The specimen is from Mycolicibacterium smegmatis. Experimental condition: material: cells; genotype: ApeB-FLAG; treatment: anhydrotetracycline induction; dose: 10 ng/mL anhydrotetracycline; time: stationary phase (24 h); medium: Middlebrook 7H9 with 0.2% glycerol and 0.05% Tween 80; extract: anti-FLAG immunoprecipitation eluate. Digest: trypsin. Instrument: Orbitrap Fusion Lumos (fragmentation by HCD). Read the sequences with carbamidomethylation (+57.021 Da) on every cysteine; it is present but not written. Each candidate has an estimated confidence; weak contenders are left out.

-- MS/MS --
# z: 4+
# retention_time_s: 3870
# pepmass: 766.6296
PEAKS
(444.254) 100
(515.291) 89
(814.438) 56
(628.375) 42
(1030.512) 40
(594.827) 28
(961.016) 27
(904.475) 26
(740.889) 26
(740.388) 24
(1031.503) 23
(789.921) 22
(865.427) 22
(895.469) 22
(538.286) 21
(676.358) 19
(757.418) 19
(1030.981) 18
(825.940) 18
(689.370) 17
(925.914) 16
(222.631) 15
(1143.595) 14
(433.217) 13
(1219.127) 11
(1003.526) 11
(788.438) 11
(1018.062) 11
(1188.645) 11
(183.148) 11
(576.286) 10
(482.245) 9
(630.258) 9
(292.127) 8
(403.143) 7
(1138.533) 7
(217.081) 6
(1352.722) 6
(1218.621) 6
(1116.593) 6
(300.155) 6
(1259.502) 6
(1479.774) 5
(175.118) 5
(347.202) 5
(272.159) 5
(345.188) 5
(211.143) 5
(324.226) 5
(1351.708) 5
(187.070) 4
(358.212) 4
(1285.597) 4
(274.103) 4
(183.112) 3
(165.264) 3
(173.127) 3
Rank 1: ARYNALVTNPLFASMEFIDDKDEFTR [good]
Modified residues: none
Calculated monoisotopic mass: 3062.4808 Da
Explained intensity: 11%
Bond coverage: 8 of 25
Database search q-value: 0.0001
Precursor neutral mass: 3062.489 Da
Residues the ladder does not order: A1-A5, T8-N9, P10-L11, F12-E16, I18-T25
Peak assignments: 175.118: y1 +R, 1138.533: y9, 1285.597: y10 +F, 925.914: y15++, 1030.981: y17++ +PL, 576.286: b5, 689.370: b6 +L, 345.188: b6++, 788.438: b7 +V, 1003.526: b9 +TN
Probable co-eluting peptide: TTHHLFQPLLYQVATGIISEGEIAPATR/4 at m/z 766.66, with 347.202: y3, 444.254: y4, 515.291: y5, 628.375: y6, 757.418: y7, 814.438: y8, 865.427: b7, 1030.512: y10, 1143.595: y11, 1188.645: b10, 1351.708: b11, 1479.774: b12